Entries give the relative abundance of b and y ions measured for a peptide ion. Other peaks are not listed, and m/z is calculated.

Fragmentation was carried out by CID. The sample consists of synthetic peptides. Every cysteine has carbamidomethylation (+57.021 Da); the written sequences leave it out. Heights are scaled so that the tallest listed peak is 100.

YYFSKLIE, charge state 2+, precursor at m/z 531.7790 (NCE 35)
261.145   3 y(2)
327.134   36 b(2)
450.247   2 y(7)^2
458.252   5 b(7)^2
474.202   6 b(3)
502.324   4 y(4)
561.234   1 b(4)
589.356   16 y(5)
689.329   2 b(5)
736.424   100 y(6)
802.413   7 b(6)
899.487   3 y(7)
915.497   25 b(7)

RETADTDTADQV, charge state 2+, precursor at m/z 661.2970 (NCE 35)
246.145   4 y(2)
361.172   5 y(3)
387.199   2 b(3)
432.209   3 y(4)
445.696   5 b(8)^2
458.236   6 b(4)
481.215   6 b(9)^2
533.257   7 y(5)
538.728   28 b(10)^2
573.263   11 b(5)
602.757   100 b(11)^2
648.284   5 y(6)
674.310   8 b(6)
749.331   5 y(7)
789.337   13 b(7)
864.358   2 y(8)
890.385   14 b(8)
961.422   36 b(9)
1076.449   20 b(10)
1204.508   2 b(11)

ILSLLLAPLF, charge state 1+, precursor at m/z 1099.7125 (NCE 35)
376.223   2 y(3)
427.292   4 b(4)
447.260   5 y(4)
540.376   9 b(5)
560.344   2 y(5)
653.460   11 b(6)
673.428   1 y(6)
724.497   100 b(7)
821.549   7 b(8)
873.544   4 y(8)
934.634   21 b(9)
986.628   27 y(9)

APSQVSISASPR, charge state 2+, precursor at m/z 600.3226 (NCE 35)
256.129   2 b(3)
272.172   7 y(2)
359.204   15 y(3)
384.188   12 b(4)
430.241   13 y(4)
483.256   23 b(5)
516.278   3 y(10)^2
517.273   45 y(5)
564.804   33 y(11)^2
570.288   6 b(6)
630.357   19 y(6)
683.372   6 b(7)
717.389   100 y(7)
770.404   2 b(8)
816.457   41 y(8)
841.441   4 b(9)
928.473   3 b(10)
944.516   8 y(9)
1031.548   20 y(10)

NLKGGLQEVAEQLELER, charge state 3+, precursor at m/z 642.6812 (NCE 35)
228.134   1 b(2)
304.162   35 y(2)
330.190   1 y(5)^2
356.229   10 b(3)
394.219   5 y(6)^2
413.251   3 b(4)
417.246   66 y(3)
420.732   20 b(8)^2
458.740   4 y(7)^2
470.272   50 b(5)
494.259   13 y(8)^2
505.785   33 b(10)^2
543.793   8 y(9)^2
546.288   100 y(4)
570.306   27 b(11)^2
583.356   10 b(6)
608.314   4 y(10)^2
634.336   24 b(12)^2
659.372   49 y(5)
672.344   2 y(11)^2
690.878   73 b(13)^2
711.415   14 b(7)
728.886   1 y(12)^2
755.399   48 b(14)^2
757.396   2 y(13)^2
785.907   4 y(14)^2
787.431   32 y(6)
811.941   40 b(15)^2
840.457   25 b(8)
849.955   2 y(15)^2
876.462   85 b(16)^2
906.497   1 y(16)^2
916.473   37 y(7)
939.526   20 b(9)
987.511   30 y(8)
1010.563   9 b(10)
1086.579   2 y(9)
1139.605   5 b(11)
1215.622   1 y(10)
1267.664   2 b(12)

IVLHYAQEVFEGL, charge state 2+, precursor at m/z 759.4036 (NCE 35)
318.166   7 y(3)
326.244   1 b(3)
463.303   3 b(4)
465.234   31 y(4)
477.756   3 b(8)^2
527.290   10 b(9)^2
564.303   9 y(5)
600.824   20 b(10)^2
626.366   3 b(5)
653.327   3 y(11)^2
665.346   65 b(11)^2
693.345   58 y(6)
697.403   9 b(6)
702.862   6 y(12)^2
821.404   5 y(7)
825.462   15 b(7)
892.441   2 y(8)
954.504   22 b(8)
1053.573   100 b(9)
1055.504   5 y(9)
1192.563   1 y(10)
1200.641   32 b(10)
1305.647   1 y(11)
1329.684   5 b(11)
1386.705   2 b(12)

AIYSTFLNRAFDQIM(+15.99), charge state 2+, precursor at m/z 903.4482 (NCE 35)
279.137   12 y(2)
348.192   2 b(3)
407.196   5 y(3)
435.224   11 b(4)
505.740   2 y(8)^2
522.223   24 y(4)
533.788   2 b(9)^2
536.271   2 b(5)
562.282   3 y(9)^2
569.306   7 b(10)^2
635.816   4 y(10)^2
642.840   8 b(11)^2
669.291   21 y(5)
683.340   8 b(6)
686.340   3 y(11)^2
700.354   8 b(12)^2
729.856   7 y(12)^2
740.328   23 y(6)
764.383   86 b(13)^2
796.424   13 b(7)
811.388   26 y(13)^2
820.925   100 b(14)^2
867.930   13 y(14)^2
896.429   13 y(7)
910.467   2 b(8)
1010.472   20 y(8)
1066.568   29 b(9)
1123.556   17 y(9)
1137.605   31 b(10)
1270.625   5 y(10)
1284.674   63 b(11)
1371.673   3 y(11)
1399.700   17 b(12)
1458.705   1 y(12)
1527.759   24 b(13)
1640.843   18 b(14)

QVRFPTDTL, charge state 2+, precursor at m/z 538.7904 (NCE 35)
228.134   6 b(2)
233.150   39 y(2)
314.682   3 b(5)^2
348.177   6 y(3)
365.206   2 b(6)^2
384.235   10 b(3)
422.719   10 b(7)^2
425.227   6 y(7)^2
449.224   5 y(4)
473.243   100 b(8)^2
531.304   17 b(4)
546.277   15 y(5)
628.357   3 b(5)
693.345   12 y(6)
729.404   13 b(6)
844.431   33 b(7)
849.446   19 y(7)
945.479   8 b(8)